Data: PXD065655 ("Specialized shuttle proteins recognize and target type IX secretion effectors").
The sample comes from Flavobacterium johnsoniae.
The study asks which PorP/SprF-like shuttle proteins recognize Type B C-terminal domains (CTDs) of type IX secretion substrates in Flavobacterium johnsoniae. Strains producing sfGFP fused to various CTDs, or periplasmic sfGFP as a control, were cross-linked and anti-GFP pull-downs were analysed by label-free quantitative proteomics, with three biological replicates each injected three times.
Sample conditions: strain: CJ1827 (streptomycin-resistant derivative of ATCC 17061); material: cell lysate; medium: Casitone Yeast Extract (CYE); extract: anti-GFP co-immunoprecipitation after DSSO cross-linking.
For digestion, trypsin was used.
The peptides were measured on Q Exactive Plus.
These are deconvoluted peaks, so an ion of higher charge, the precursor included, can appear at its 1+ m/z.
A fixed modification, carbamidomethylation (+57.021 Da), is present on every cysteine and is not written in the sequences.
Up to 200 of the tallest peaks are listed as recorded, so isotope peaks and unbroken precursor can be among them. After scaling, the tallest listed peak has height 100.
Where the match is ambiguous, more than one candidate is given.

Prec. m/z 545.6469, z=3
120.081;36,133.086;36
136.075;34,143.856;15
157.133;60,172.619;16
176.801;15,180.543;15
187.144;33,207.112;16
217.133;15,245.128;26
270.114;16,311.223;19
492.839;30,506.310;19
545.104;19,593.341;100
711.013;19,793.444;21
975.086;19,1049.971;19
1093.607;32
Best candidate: ALPFIQTASISFIAR 0.90
PTMs: none
Elemental formula: C77H123N19O20
Theoretical neutral mass: 1633.9192 Da
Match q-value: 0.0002
Protein's organism: Flavobacterium johnsoniae
Stretches of unproven order: A1-I5, Q6-A8, S9-I10, F12-R15
What each peak is:
120.081 F immonium
157.133 a(2)
217.133 int PF-CO
245.128 int PF
506.310 y(4)
593.341 y(5)
793.444 y(7)
1093.607 y(10)